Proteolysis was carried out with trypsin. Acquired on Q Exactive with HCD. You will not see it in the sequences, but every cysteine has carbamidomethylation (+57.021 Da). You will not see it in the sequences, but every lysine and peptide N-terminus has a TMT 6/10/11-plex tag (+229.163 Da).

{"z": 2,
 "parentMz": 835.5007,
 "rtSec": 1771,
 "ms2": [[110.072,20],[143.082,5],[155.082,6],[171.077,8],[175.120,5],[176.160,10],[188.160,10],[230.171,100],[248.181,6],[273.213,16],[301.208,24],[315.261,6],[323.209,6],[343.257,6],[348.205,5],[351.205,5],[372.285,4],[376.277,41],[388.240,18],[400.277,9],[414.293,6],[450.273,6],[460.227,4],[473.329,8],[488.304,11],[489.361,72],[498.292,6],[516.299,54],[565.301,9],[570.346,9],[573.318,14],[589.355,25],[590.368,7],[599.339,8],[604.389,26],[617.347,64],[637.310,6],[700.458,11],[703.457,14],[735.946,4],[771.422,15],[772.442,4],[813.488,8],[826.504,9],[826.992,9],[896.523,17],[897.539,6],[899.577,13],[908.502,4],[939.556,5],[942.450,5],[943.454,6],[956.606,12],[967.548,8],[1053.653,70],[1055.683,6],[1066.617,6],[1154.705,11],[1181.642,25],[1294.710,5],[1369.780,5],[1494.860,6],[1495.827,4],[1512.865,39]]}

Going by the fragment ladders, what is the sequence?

The uncharged mass of the precursor at m/z 835.5007 (2+) is 1668.987 Da.

y series | from C-terminus | start H2O + H+ (19.018):
y1 376.277: +357.259 = K(+229.16)
y2 489.361: +113.084 = L/I
y3 604.389: +115.028 = D
y4 703.457: +99.068 = V
y6 899.577: +196.120 = a mass that would fit P + V
y7 956.606: +57.029 = G
y8 1053.653: +97.047 = P
y9 1154.705: +101.052 = T
What is left from the last y ion to MH+: 515.29 = an unassigned stretch

The b series goes from the N-terminus, and its starting value is a proton (1.007):
b1 301.208: +300.201 = A with the terminal +229.16
b2 388.240: +87.032 = S
b3 516.299: +128.059 = Q
b4 617.347: +101.048 = T
b6 771.422: +154.075 = a mass that would fit G + P
b8 967.548: +196.126 = a mass that would fit P + V
b9 1066.617: +99.069 = V
b10 1181.642: +115.025 = D
From the last b ion up to MH+ less water: 470.34 = a mass that would fit K(+229.16) + L/I

That gives ASQTPG[196.126]VDLK; these steps do not settle the rest. L is written for L/I.

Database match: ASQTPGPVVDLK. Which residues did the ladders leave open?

196.126 Da is PV, whose residues add up to 196.121.
Whole peptide: calculated 1668.982 Da, measured 1668.987.

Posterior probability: 0.99
Assignments: 230.171 whole tag; 489.361 y2; 1053.653 y8; 617.347 b4; 516.299 b3; 376.277 y1; 604.389 y3; 589.355 a4; 1181.642 b10; 301.208 b1; 388.240 b2; 273.213 a1; 771.422 b6; 703.457 y4; 899.577 y6; 956.606 y7; 1154.705 y9; 488.304 a3; 565.301 internal-PGPVVD; 826.992 prec-NH3^2+; 967.548 b8; 599.339 b4-H2O; 450.273 internal-PGPVV; 1066.617 b9; 155.082 internal-PG; 498.292 b3-H2O; 351.205 internal-PGPV